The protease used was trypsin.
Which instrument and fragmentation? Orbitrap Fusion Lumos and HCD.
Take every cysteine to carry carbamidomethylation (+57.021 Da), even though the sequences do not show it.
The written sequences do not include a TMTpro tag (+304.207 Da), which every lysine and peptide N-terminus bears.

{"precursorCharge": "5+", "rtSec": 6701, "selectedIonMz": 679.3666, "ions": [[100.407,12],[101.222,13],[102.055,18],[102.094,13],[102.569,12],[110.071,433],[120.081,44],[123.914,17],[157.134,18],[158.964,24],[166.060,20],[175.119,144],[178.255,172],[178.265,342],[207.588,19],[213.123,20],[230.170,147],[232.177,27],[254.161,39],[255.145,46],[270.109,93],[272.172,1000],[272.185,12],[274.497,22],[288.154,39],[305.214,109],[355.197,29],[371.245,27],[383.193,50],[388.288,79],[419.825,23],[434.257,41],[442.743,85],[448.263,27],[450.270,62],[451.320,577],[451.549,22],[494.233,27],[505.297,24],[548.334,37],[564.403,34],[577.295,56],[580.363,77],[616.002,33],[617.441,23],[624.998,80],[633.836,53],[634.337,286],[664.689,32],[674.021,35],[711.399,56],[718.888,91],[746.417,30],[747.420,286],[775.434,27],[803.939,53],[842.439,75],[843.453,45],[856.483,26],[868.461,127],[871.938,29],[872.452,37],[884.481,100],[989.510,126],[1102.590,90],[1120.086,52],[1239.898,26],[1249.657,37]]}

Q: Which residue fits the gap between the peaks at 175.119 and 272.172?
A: Delta = 97.053; match: proline (P) (residue mass 97.053).

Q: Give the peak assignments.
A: y1 +R = 175.119 | y2 +P = 272.172 | b1 +E = 434.257 | b2 +A = 505.297 | b3 +E = 634.337 | b4 +L = 747.420 | b5 +H = 884.481 | b5^2 = 442.743 | b8^2 +PGD = 577.295 | b9^2 +L = 633.836 | b11^2 +LG = 718.888 | b12^2 +L = 775.434 | b13^2 +G = 803.939 | b14^2 +E = 868.461 | b15^3 +H = 624.998 | b16^3 +F = 674.021 | y2-H2O = 254.161 | y2-NH3 = 255.145 | a5 = 856.483 | PGD internal = 270.109 | PGDL internal = 383.193 | KD internal = 548.334 | YKD internal = 711.399 | MYKD internal = 842.439 | immonium E = 102.055 | immonium H = 110.071 | immonium F = 120.081 | intact tag = 305.214

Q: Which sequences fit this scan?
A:
  EAELHPGDLLGLGEHFLFMYKDPR, very strong

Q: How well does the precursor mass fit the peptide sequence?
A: The mass error is +2.4 ppm, as the calculated m/z is 679.3650.

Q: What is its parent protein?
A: Ras-interacting protein 1 (Rasip1, Q3U0S6), residues 462 to 485.

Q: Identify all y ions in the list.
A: y1 and y2.